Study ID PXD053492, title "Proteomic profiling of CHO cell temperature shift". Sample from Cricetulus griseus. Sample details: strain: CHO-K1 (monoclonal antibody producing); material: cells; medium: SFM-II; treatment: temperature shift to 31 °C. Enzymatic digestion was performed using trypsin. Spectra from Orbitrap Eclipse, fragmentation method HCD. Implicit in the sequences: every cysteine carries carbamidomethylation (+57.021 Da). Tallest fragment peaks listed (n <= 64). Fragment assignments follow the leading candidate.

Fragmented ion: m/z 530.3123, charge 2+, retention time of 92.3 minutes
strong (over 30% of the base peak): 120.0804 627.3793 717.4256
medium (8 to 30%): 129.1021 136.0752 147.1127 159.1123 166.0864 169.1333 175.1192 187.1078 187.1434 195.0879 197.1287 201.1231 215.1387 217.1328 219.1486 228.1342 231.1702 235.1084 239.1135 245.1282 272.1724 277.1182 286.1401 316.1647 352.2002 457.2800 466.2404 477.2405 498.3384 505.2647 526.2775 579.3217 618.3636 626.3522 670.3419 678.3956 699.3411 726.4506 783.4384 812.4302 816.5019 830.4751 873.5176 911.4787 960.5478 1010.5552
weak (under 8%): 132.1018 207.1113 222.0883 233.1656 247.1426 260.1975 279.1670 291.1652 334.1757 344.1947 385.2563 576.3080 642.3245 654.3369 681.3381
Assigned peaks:
120.0804 imm. F
159.1123 a2
175.1192 y1
187.1078 b2
272.1724 y2
316.1647 b3-H2O
334.1757 b3
385.2563 y3
498.3384 y4
627.3793 y5
726.4506 y6
873.5176 y7
960.5478 y8
Leading candidate: VSFVEIIPR 0.99
Intensity explained: 33% | Bond coverage: 8 of 8 | Source protein: ATP synthase peripheral stalk subunit d, mitochondrial (Atp5pd, G3GTF9) | Residues: 14-22 | Taxon: Cricetulus griseus | Observed mass: 1058.610 Da | Cleavage: one end was not made by the enzyme